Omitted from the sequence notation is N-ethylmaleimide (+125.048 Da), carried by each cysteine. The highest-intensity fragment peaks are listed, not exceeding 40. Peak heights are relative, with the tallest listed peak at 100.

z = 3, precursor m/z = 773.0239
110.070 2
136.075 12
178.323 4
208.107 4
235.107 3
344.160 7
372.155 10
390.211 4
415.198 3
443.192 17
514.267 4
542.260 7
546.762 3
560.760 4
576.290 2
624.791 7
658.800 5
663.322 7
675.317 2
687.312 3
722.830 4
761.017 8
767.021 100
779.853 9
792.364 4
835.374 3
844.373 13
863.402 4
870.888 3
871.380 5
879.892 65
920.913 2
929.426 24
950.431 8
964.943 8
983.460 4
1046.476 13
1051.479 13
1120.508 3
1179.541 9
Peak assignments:
390.211	y_4
576.290	y_5 +W
663.322	y_6 +S
792.364	y_7 +E
863.402	y_8 +A
950.431	y_9 +S
1051.479	y_10 +T
1179.541	y_11 +Q
658.800	y_12++ +H
687.312	y_13++ +G
722.830	y_14++ +A
779.853	y_15++ +N
844.373	y_16++ +E
879.892	y_17++ +A
929.426	y_18++ +V
964.943	y_19++ +A
1046.476	y_20++ +Y
835.374	y_16-H2O++
870.888	y_17-H2O++
920.913	y_18-NH3++
208.107	b_2-H2O
372.155	b_3-NH3
443.192	b_4-NH3
542.260	b_5-NH3
983.460	b_10-H2O
1120.508	b_11-H2O
560.760	b_11-H2O++
624.791	b_12-H2O++
675.317	b_13-H2O++
767.021	p-H2O+++
235.107	internal-YA
110.070	imm H
136.075	imm Y
Putative peptide: QPYAVAENAGHQTSAESWGTGR
Match confidence: 0.99
Modified residues: none
Chemical formula: C98H145N31O35
Error: -0.9 ppm
Intensity explained: 92%
Bond coverage: 17 of 21
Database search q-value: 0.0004
Residues the ladder does not order: Q1-P2, G19-R22

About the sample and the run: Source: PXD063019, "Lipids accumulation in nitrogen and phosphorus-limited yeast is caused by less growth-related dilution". The study's record names Yarrowia lipolytica and Rhodotorula toruloides. Experimental condition: strain: IFO0880; material: cells; method: label-free data-dependent acquisition, Orbitrap Fusion Lumos. Protein cleavage by trypsin. Fragmentation by HCD.